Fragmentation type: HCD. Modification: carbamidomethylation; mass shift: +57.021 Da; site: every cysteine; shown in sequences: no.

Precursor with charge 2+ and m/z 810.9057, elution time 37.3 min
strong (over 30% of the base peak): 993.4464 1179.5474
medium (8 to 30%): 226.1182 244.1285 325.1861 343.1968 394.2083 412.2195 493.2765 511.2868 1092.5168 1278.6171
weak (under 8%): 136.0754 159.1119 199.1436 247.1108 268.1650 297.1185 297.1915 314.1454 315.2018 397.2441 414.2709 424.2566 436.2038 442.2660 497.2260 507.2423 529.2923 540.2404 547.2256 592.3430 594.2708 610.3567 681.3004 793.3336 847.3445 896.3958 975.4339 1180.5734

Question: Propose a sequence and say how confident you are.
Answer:
#1 VGSVVSVPSQSSASSDK (confidence 0.99)

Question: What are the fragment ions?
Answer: y_4 (436.2038); y_5 (507.2423); y_6 (594.2708); y_7 (681.3004); y_9 (896.3958); y_10 (993.4464); y_10++ (497.2260); y_11 (1092.5168); y_12 (1179.5474); y_13 (1278.6171); b_3 (244.1285); b_4 (343.1968); b_5 (442.2660); b_6 (529.2923); y_10-H2O (975.4339); b_3-H2O (226.1182); b_4-H2O (325.1861); b_5-H2O (424.2566); b_6-H2O (511.2868); b_7-H2O (610.3567); a_4 (315.2018); a_5 (414.2709); VV internal (199.1436); VPSQ internal (412.2195)

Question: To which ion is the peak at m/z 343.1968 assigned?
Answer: The ion b_4 accounts for m/z 343.1968: the first 4 residues (VGSV), charge 1+.

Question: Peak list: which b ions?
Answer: b3, b4, b5 and b6.